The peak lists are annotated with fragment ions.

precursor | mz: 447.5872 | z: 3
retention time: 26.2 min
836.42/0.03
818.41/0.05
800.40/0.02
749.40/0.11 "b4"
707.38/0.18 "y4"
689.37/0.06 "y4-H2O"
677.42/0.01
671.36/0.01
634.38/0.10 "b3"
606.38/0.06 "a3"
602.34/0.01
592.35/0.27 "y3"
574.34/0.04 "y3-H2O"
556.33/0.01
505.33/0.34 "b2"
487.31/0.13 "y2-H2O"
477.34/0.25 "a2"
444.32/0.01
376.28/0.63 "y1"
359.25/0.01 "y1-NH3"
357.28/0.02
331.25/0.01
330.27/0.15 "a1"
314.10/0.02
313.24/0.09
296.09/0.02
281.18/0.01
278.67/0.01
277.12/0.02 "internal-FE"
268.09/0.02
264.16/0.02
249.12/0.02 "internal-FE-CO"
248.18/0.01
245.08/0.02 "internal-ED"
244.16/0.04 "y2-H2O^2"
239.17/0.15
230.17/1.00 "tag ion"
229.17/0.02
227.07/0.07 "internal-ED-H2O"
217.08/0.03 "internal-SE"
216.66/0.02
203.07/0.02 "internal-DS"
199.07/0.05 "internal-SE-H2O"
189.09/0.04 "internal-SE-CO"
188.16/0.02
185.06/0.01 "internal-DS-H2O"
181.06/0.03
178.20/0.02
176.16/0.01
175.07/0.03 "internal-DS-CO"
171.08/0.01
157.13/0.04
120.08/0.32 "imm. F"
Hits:
1) K[TMT6plex]FEDSEK[TMT6plex] [moderate, 75%]
2) [TMT6plex]-KFEDSEK[TMT6plex] [very weak, 10%]
These differ only in where the modification sits.
Protein: Signal recognition particle receptor subunit alpha (Srpra, Q9DBG7); Protein positions: 138-144; Taxon: Mus musculus; Precursor neutral mass: 1339.740 Da

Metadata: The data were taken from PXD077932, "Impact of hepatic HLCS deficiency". In terms of species, the sample is from Mus musculus. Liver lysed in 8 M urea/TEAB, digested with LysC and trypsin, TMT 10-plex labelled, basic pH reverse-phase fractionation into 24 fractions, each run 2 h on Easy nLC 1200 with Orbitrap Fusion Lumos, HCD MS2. The proteins had been digested by trypsin. Spectra were acquired by HCD fragmentation; the instrument was Orbitrap Fusion Lumos.